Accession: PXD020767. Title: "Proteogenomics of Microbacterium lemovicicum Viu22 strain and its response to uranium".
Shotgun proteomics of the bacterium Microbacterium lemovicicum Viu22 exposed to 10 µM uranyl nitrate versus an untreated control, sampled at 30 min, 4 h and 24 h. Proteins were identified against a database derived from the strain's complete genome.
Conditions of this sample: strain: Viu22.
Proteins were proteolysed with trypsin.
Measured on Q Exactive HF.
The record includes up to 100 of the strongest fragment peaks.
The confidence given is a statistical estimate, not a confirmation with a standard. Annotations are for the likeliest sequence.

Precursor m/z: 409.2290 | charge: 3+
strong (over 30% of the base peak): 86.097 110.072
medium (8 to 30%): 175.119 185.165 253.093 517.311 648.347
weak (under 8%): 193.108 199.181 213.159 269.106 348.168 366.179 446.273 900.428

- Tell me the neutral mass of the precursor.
  With 1.00728 as the proton mass, (m/z − 1.00728) × 3 = 1224.665 Da.

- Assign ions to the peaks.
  {"175.12": "y1+ +R", "446.27": "y4+ +GLT", "517.31": "y5+ +A", "648.35": "y6+ +M", "900.43": "y8+ +DH", "213.16": "b2+ +VI", "185.17": "a2+", "253.09": "internal DH", "269.11": "internal HM", "366.18": "internal LDH", "86.10": "immonium L/I", "110.07": "immonium H"}

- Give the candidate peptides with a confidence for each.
  VILDHMAGLTR
Estimated probability: 99%
Other possibilities: none close

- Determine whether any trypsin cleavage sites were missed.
  No site was missed.

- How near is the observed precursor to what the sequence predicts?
  We calculate m/z 409.2289, so the error is +0.2 ppm.

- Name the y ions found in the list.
  y1, y4, y5, y6 and y8.